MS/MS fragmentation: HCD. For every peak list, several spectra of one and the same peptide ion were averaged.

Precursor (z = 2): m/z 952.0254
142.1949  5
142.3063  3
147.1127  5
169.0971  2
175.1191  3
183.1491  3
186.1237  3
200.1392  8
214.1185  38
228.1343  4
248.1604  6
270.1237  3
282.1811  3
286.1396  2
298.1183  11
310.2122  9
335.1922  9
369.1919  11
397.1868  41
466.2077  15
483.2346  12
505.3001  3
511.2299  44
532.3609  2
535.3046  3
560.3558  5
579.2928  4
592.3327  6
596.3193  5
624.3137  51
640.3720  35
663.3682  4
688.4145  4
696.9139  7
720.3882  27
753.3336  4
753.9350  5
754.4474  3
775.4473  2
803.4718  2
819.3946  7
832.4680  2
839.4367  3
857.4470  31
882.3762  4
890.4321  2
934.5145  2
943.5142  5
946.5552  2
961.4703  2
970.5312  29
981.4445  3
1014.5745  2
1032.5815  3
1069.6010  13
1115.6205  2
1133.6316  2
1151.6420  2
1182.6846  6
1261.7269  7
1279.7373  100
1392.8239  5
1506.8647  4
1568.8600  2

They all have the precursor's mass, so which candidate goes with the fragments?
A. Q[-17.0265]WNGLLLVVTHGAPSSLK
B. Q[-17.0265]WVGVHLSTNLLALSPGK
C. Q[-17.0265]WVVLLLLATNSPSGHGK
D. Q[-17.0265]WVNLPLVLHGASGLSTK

Answer D: Q[-17.0265]WVNLPLVLHGASGLSTK. b and y ions that find a matching peak: 3 for A, 7 for B, 6 for C and 24 for D.

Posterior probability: 99%
Explained peaks: {"y1": 147.1127, "internal-VN-28": 186.1237, "internal-NL-28": 200.1392, "internal-VN": 214.1185, "internal-NL": 228.1343, "y2": 248.1604, "a2": 270.1237, "b2": 298.1183, "internal-PLV": 310.2122, "y3": 335.1922, "a3": 369.1919, "b3": 397.1868, "a4": 483.2346, "y5": 505.3001, "b4": 511.2299, "y11^2": 535.3046, "internal-PLVLH": 560.3558, "y6": 592.3327, "a5": 596.3193, "b5": 624.3137, "y13^2": 640.3720, "y7": 663.3682, "y14^2": 696.9139, "y8": 720.3882, "y15^2": 753.9350, "y15^2 M+1": 754.4474, "y16^2": 803.4718, "y9-18": 839.4367, "y9": 857.4470, "prec-17^2": 943.5142, "y10": 970.5312, "y11": 1069.6010, "y12": 1182.6846, "y13-18": 1261.7269, "y13": 1279.7373, "y14": 1392.8239, "y15": 1506.8647, "b15": 1568.8600}